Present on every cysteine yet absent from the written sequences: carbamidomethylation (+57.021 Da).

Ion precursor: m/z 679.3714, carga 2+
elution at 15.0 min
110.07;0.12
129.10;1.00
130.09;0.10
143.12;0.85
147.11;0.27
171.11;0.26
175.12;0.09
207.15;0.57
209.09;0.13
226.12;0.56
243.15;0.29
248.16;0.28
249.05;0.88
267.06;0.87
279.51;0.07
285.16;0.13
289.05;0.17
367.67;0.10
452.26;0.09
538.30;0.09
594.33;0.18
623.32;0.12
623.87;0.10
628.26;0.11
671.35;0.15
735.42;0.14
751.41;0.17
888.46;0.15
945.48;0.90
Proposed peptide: GINKGHKFNNTK, high
Mods: none
Monoisotopic mass: 1356.7262 Da
Mass error: +1.5 ppm
Bonds covered: 8 of 11
Peaks accounted for: {"147.11": "y1", "248.16": "y2", "623.32": "y5", "751.41": "y6", "888.46": "y7", "945.48": "y8", "171.11": "b2", "285.16": "b3", "735.42": "b7", "129.10": "y1-H2O", "130.09": "y1-NH3", "452.26": "b5-H2O", "143.12": "a2", "243.15": "int NK", "110.07": "imm. H"}

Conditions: Species: Saccharomyces cerevisiae. Sample conditions: strain: S288C (BY4741); material: cells; extract: anti-MYC immunoprecipitate. Digestion: trypsin. The measurements were made on Q Exactive HF.